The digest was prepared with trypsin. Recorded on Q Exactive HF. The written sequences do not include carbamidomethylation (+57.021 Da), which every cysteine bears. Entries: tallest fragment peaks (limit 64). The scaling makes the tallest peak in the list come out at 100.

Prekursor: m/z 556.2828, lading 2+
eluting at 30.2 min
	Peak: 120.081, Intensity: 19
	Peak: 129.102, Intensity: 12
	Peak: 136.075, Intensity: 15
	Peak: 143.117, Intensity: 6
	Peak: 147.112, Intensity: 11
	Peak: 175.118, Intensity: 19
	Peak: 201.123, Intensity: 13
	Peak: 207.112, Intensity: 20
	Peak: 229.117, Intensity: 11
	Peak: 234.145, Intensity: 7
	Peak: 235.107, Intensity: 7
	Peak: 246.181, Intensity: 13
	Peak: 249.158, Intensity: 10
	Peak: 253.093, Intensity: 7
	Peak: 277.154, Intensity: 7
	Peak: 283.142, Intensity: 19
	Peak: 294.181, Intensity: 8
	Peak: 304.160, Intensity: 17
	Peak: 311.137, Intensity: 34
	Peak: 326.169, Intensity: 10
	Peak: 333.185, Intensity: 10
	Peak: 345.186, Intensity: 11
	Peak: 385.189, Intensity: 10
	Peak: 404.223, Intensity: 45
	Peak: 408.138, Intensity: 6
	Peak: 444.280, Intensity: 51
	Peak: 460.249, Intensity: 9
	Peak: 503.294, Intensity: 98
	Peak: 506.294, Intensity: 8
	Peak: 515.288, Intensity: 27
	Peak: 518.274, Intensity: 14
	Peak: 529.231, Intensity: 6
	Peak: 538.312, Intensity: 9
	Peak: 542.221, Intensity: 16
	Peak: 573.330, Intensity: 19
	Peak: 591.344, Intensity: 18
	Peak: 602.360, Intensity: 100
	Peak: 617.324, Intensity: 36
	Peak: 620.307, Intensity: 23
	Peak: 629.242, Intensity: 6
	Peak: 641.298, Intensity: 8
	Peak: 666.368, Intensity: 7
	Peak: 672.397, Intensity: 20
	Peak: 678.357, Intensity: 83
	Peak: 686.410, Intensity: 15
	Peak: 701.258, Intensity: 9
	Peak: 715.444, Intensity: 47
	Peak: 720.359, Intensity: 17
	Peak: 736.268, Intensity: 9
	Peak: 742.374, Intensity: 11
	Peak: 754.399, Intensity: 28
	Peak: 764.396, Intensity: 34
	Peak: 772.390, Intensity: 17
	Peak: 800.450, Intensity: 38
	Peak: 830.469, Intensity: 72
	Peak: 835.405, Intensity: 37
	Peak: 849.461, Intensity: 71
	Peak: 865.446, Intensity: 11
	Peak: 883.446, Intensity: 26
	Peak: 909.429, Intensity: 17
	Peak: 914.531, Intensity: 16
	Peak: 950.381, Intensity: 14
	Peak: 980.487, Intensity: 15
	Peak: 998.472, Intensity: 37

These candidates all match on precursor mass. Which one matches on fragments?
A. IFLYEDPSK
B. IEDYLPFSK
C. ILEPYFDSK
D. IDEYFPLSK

Option: D; peptide: IDEYFPLSK. For the b and y ions, the match counts are 3 for A, 5 for B, 3 for C and 8 for D.

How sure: 0.90
Fragment matches: 120.081: immonium F, 129.102: y1-H2O, 136.075: immonium Y, 147.112: y1, 201.123: a2, 229.117: b2, 234.145: y2, 444.280: y4, 573.330: y5-H2O, 591.344: y5, 754.399: y6, 865.446: y7-H2O, 883.446: y7, 998.472: y8